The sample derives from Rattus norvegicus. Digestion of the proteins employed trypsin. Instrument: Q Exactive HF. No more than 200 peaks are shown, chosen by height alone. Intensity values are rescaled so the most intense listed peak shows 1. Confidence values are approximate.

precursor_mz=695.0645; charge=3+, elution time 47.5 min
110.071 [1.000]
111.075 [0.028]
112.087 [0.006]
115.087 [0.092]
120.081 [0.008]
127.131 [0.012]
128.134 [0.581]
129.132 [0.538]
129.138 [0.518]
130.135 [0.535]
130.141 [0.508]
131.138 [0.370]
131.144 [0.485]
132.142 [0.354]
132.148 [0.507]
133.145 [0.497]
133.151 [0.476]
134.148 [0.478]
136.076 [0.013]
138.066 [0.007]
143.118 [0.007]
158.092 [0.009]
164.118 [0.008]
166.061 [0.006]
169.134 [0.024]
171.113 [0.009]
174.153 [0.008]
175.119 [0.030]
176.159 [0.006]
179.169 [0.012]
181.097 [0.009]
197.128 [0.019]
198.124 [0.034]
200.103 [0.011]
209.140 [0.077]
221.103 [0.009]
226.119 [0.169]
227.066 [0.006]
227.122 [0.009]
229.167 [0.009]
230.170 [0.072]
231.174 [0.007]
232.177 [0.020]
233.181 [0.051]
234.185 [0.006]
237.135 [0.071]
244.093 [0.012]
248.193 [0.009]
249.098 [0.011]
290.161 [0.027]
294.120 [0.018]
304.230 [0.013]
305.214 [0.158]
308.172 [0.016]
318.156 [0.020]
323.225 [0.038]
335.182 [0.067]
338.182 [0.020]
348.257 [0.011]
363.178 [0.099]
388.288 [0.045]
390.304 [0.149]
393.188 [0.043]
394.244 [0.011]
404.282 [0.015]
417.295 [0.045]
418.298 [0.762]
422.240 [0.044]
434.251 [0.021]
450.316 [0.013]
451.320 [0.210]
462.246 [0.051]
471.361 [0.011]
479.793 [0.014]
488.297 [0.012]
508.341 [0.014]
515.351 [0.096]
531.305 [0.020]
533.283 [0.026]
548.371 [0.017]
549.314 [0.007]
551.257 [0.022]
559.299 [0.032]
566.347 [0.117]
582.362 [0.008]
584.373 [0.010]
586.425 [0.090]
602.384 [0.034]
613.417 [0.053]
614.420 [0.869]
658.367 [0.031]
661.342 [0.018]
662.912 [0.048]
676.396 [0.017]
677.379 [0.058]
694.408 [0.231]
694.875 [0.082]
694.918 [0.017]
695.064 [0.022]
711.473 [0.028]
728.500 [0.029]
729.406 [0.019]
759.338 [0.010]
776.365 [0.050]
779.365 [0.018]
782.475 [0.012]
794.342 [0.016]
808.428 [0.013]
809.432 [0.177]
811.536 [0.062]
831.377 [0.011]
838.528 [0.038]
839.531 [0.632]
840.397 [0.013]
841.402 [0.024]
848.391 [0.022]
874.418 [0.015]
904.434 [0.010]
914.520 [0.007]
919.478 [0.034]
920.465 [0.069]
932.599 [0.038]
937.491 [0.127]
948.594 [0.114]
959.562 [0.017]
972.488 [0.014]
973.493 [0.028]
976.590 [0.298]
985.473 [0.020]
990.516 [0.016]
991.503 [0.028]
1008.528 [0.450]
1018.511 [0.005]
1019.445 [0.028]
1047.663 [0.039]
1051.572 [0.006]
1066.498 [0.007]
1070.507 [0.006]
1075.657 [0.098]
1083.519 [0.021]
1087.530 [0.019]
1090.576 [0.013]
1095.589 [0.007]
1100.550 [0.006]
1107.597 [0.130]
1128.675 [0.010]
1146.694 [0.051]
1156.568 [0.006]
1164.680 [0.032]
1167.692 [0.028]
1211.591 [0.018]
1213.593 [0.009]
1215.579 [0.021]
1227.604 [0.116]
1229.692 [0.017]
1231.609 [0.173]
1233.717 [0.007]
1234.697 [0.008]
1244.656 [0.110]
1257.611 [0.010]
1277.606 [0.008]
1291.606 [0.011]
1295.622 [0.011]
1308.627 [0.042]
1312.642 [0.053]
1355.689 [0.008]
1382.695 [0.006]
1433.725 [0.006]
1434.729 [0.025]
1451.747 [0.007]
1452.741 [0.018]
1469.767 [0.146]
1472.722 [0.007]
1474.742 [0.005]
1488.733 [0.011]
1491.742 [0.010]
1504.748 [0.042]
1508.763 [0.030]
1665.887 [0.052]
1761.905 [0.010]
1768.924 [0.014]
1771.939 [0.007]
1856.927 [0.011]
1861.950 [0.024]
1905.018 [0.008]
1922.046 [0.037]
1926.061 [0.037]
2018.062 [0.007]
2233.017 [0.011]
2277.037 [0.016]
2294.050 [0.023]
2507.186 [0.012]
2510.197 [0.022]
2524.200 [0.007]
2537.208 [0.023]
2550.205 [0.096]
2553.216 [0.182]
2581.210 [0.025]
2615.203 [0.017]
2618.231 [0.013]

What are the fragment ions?
  110.071 immonium H
  111.075 immonium H 13C
  127.131 tag reporter
  128.134 tag reporter
  129.132 tag reporter
  129.138 tag reporter
  130.135 tag reporter
  130.141 tag reporter
  131.138 tag reporter
  131.144 tag reporter
  132.142 tag reporter
  132.148 tag reporter
  133.145 tag reporter
  133.151 tag reporter
  134.148 tag reporter
  143.118 int(VA-CO)
  169.134 int(PV-CO)
  171.113 int(VA)
  197.128 int(PV)
  198.124 int(PQ-CO)
  200.103 int(AQ)
  209.140 int(HV-CO)
  226.119 int(PQ)
  227.122 int(PQ) 13C
  237.135 int(HV)
  244.093 int(QD)
  305.214 intact tag
  308.172 int(HVA)
  363.178 int(PQH)
  390.304 a1
  418.298 b1
  422.240 int(PVPQ)
  451.320 y1
  462.246 int(VPQH)
  479.793 b6-H2O^2
  515.351 b2
  533.283 int(PQHVA)
  559.299 int(PVPQH)
  566.347 y2
  586.425 a3
  614.420 b3
  658.367 int(PVPQHV)
  661.342 int(PQHVAQ)
  676.396 y3-H2O
  677.379 y3-NH3
  695.064 precursor^3
  711.473 b4
  808.428 b12-NH3^2
  809.432 y4
  811.536 a5
  839.531 b5
  919.478 y5-H2O
  920.465 y5-NH3
  937.491 y5
  948.594 a6
  959.562 b6-NH3
  976.590 b6
  990.516 y6-H2O
  991.503 y6-NH3
  1008.528 y6
  1047.663 a7
  1075.657 b7
  1090.576 y7-NH3
  1107.597 y7
  1128.675 b8-H2O
  1146.694 b8
  1244.656 y8
  1355.689 y9-NH3
  1451.747 y10-H2O
  1452.741 y10-NH3
  1469.767 y10
  1665.887 y12

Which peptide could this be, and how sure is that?
(tmtpro)-IPVPQHVAQDQDK(tmtpro) - firm

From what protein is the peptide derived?
leucine--tRNA ligase (Lars2, A0A8I5ZU78), residues 852 to 864 (other genes whose proteins hold it: 1).